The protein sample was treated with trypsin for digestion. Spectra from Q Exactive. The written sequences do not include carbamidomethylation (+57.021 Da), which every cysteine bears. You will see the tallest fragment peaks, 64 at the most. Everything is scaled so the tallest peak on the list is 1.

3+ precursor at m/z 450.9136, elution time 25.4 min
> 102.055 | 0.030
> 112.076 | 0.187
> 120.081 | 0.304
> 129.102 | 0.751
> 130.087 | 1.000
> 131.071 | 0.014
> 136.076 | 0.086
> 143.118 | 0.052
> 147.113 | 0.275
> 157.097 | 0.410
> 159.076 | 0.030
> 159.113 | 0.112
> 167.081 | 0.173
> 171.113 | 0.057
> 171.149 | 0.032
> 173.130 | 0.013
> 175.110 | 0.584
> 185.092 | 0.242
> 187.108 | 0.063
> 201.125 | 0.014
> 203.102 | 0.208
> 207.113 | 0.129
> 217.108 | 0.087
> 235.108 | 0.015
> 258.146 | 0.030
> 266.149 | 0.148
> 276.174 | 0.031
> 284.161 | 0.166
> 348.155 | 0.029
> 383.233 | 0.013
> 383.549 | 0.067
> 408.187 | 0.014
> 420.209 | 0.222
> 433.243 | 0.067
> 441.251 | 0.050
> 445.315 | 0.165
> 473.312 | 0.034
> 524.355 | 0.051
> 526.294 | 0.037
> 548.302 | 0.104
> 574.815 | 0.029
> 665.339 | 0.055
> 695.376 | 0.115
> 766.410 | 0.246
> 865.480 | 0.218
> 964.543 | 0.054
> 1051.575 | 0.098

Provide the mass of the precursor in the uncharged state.
Mass (neutral) 1349.719 Da, computed as (m/z − 1.00728) × 3.

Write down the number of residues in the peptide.
13 residues.

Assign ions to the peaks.
102.055 is imm(E); 120.081 is imm(F); 129.102 is y1-H2O; 130.087 is y1-NH3; 143.118 is int(VA-CO); 147.113 is y1; 159.113 is int(SV-CO); 171.113 is int(VA); 175.110 is a2; 185.092 is b2-H2O; 187.108 is int(SV); 203.102 is b2; 258.146 is y2-H2O; 266.149 is int(PSV-H2O); 284.161 is int(PSV); 383.549 is y11+++; 420.209 is y4; 433.243 is y8++; 526.294 is y10++; 548.302 is y5; 574.815 is y11++; 695.376 is y6; 766.410 is y7; 865.480 is y8; 964.543 is y9; 1051.575 is y10

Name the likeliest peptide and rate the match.
  TTPSVVAFKGSEK, probability 99%